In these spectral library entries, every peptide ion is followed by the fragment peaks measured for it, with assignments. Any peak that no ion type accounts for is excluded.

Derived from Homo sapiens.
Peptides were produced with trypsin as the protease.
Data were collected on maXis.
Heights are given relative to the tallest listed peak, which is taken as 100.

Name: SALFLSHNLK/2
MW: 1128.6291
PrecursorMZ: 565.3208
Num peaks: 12
272.16 21 b3
374.24 15 y3
419.23 14 b4
429.74 30 y7++
452.23 26 LSHN internal
486.29 8 y8++
511.30 52 y4
598.33 100 y5
694.39 12 y6-NH3
711.41 36 y6
858.48 78 y7
971.57 31 y8
ID confidence: 0.99